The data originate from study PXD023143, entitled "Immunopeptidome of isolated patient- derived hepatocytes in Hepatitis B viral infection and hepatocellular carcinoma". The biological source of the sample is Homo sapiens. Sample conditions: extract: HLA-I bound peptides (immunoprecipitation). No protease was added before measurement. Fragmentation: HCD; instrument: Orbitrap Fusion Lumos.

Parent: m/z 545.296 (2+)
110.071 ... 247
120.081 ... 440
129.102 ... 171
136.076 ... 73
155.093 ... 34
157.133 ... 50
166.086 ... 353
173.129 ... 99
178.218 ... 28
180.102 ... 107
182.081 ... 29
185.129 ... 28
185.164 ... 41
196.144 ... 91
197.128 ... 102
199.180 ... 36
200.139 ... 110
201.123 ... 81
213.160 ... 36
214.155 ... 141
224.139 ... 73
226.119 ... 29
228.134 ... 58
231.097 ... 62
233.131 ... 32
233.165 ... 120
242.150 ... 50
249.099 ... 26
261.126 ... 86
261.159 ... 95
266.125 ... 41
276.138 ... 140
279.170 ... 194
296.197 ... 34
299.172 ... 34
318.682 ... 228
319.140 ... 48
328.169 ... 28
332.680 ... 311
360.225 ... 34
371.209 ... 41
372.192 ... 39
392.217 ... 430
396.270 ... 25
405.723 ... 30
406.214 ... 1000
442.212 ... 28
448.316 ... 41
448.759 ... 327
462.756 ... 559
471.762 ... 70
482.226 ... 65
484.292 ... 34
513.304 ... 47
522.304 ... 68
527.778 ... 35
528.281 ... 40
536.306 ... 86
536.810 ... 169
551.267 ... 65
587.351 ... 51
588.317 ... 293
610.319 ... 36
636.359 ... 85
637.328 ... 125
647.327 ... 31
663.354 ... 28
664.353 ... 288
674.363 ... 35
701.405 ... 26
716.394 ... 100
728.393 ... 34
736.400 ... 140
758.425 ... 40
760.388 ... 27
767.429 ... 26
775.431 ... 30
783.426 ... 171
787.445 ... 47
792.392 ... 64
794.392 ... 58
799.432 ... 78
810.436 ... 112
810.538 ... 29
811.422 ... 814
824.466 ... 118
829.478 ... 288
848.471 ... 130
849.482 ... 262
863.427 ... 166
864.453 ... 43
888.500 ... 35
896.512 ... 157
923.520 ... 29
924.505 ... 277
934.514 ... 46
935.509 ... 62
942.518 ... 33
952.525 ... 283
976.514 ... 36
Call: HQREIFLF (confidence 99%)
PTMs: none
Molecular formula: C52H76N14O12
Theoretical neutral mass: 1088.5767 Da
Explained intensity: 49%
Cleavages seen: 6 of 7
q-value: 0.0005
Source protein: IQ motif and SEC7 domain-containing protein 1 (IQSEC1, Q6DN90)
Position in protein: 774-781
Neutral mass: 1088.577 Da
Identified fragments:
- 110.071: immonium H
- 120.081: immonium F
- 166.086: y1
- 249.099: b2-NH3
- 261.159: y2-H2O
- 266.125: b2
- 276.138: b4++
- 279.170: y2
- 332.680: b5++
- 406.214: b6++
- 462.756: b7++
- 551.267: b4
- 636.359: a5
- 647.327: b5-NH3
- 664.353: b5
- 783.426: a6
- 794.392: b6-NH3
- 811.422: b6
- 824.466: y6
- 896.512: a7
- 924.505: b7
- 934.514: y7-H2O
- 952.525: y7